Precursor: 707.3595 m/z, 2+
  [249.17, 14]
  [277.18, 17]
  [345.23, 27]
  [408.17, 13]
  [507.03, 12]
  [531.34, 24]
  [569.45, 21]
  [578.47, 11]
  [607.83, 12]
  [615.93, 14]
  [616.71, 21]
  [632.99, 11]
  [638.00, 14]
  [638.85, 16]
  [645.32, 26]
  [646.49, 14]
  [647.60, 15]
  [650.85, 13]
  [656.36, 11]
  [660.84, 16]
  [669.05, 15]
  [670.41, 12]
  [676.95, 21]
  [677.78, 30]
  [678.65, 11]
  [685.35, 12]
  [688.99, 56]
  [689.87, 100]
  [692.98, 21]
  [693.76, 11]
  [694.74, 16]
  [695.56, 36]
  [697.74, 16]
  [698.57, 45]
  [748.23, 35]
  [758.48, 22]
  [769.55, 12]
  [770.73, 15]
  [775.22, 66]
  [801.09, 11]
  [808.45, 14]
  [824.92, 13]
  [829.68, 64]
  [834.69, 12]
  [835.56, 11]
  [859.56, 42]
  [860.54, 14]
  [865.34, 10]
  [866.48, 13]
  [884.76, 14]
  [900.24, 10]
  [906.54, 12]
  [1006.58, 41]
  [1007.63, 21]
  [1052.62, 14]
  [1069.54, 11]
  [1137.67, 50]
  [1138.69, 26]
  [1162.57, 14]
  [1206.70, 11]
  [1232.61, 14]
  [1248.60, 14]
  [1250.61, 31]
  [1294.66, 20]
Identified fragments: 345.23 is y3; 531.34 is y4; 645.32 is y5; 758.48 is y6; 859.56 is y7; 1006.58 is y8; 1137.67 is y9; 569.45 is y9(2+); 650.85 is y10(2+); 277.18 is b2; 408.17 is b3; 656.36 is b5; 769.55 is b6; 1069.54 is b8; 866.48 is b7-NH3; 1052.62 is b8-NH3; 1250.61 is b10-NH3; 249.17 is a2; 698.57 is precursor-H2O(2+); 646.49 is y5 isotope; 860.54 is y7 isotope; 1007.63 is y8 isotope; 1138.69 is y9 isotope
Call: LYMFTLNWPTK (prob. 0.99)
PTMs: none
Theoretical neutral mass: 1412.7162 Da
Mass error: -8.3 ppm
Explained intensity: 38%
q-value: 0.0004
Protein match: Protein ENHANCED DISEASE RESISTANCE 2 C-terminal domain-containing protein (CHLRE_04g221050v5, A0A2K3DUC1)
Location: 106-116
Protein's organism: Chlamydomonas reinhardtii
Precursor neutral mass: 1412.704 Da
Order taken from the database: P9-K11

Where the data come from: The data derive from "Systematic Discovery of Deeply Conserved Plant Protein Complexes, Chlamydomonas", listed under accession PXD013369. Origin (species): Chlamydomonas reinhardtii. Sample conditions: run type: fraction series; strain: UTEX 2337 (cell wall-less); material: whole cells; extract: nuclear extract (CelLytic PN kit); method: size exclusion fractionation (BioSep-SEC-s4000), Orbitrap Fusion; fraction: 34. Proteins were proteolysed with trypsin. Fragment m/z values are accurate only to about 0.5.